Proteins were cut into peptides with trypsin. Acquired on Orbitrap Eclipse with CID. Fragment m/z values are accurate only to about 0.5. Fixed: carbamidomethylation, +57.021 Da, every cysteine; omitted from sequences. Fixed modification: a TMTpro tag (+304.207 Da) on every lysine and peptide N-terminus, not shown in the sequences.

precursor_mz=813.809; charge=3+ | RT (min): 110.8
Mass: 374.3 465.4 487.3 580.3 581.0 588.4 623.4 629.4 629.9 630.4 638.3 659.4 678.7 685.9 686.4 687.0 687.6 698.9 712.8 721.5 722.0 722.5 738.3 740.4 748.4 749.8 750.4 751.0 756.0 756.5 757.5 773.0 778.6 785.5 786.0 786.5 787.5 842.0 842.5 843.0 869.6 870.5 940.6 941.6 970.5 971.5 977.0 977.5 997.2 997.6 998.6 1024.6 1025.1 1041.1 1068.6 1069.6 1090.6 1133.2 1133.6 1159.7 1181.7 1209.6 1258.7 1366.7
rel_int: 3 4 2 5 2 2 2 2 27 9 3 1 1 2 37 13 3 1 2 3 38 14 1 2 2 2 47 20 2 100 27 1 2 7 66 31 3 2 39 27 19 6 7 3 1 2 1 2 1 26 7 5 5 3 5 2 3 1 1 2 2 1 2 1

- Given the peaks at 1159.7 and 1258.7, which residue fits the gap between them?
  Difference 99.0, in line with valine (V) (residue mass 99.1).

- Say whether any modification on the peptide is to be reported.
  No, there is none to report.

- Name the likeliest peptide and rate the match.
  LVAVEIDDVLAGALPATIQAR
Estimated confidence: firm, 99%
Competing matches: none found

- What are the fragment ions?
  {"y3": 374.3, "y4": 487.3, "y7": 756.5, "y8": 869.6, "y9": 940.6, "y10": 997.6, "y11": 1068.6, "y12": 1181.7, "y15²⁺": 756.0, "b8": 1159.7, "b9": 1258.7, "b9²⁺": 629.9, "b10²⁺": 686.4, "b11²⁺": 722.0, "b12²⁺": 750.4, "b13²⁺": 786.0, "b14²⁺": 842.5, "y7 13C": 757.5, "y8 13C": 870.5, "y9 13C": 941.6, "y10 13C": 998.6, "y11 13C": 1069.6}

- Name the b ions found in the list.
  b8, b9, b10, b11, b12, b13 and b14.

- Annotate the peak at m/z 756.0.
  m/z 756.0 is assigned as y15²⁺, that is, the last 15 residues (DDVLAGALPATIQAR), charge 2+.